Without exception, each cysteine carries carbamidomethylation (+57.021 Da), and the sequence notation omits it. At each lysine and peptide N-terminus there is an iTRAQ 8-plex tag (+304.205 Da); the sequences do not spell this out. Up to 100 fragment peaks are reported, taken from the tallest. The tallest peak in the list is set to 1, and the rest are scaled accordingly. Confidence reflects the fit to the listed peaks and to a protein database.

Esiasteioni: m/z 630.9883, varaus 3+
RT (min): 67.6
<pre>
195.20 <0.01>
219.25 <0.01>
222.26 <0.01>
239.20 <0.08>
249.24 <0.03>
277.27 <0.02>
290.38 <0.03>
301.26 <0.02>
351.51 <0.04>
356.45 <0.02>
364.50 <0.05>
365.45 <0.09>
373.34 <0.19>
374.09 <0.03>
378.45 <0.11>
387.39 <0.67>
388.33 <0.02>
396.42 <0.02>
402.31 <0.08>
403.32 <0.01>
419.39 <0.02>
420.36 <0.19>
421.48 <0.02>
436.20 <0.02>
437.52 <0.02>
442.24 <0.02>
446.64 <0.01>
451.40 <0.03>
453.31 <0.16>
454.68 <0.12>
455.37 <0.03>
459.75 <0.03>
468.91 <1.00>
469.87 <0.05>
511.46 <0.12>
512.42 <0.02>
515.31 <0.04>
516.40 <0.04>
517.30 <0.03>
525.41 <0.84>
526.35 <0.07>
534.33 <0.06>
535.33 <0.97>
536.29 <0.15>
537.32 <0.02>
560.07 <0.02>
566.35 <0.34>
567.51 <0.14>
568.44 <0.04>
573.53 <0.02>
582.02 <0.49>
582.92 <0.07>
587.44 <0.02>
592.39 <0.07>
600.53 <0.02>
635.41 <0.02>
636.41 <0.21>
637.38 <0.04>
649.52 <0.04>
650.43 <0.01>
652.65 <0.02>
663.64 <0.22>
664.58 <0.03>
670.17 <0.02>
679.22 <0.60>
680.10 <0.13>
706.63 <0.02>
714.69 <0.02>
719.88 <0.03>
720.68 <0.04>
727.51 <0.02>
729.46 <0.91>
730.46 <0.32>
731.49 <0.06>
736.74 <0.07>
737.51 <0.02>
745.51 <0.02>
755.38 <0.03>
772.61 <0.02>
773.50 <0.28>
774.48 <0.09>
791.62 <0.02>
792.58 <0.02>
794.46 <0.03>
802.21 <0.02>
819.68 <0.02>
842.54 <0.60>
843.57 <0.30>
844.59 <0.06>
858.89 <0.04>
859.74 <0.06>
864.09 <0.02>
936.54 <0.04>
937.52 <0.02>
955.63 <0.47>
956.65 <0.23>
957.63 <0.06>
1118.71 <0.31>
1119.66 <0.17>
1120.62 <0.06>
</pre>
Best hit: DDTHYLLYIYDR
Confidence: secure, 99%
Other candidates: none close
Modifications: only the fixed ones
Molecular formula: C80[13C]7H127N20[15N]O26
Mass error: -1.9 ppm
Bond coverage: 10 of 11
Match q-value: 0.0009
Source protein: Exosome complex component 10 (Exosc10, D4A1X2)
Residues: 439-450
What each peak is: y2+ (290.38), y5++ (365.45), b4-H2O++ (378.45), b4++ (387.39), b1+ (420.36), b1+ 13C (421.48), y3+ (453.31), b5++ (468.91), b6++ (525.41), b2+ (535.33), b2+ 13C (536.29), y4+ (566.35), y4+ 13C (567.51), b7++ (582.02), b3+ (636.41), b3+ 13C (637.38), b8++ (663.64), y10++ (679.22), b9++ (719.88), y5+ (729.46), y5+ 13C (730.46), a4+ (745.51), b4+ (773.50), b4+ 13C (774.48), y6+ (842.54), y6+ 13C (843.57), b5+ (936.54), b5+ 13C (937.52), y7+ (955.63), y7+ 13C (956.65), y8+ (1118.71), y8+ 13C (1119.66)

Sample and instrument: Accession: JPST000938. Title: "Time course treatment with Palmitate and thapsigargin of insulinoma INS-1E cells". The sample is from Rattus rattus. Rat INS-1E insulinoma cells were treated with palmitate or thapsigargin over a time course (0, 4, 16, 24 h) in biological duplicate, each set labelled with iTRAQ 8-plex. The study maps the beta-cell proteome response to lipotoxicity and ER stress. Peptides were generated by digestion with trypsin. Measured on LTQ Orbitrap Velos (CID). The fragment scans are low resolution (about ±0.5 m/z).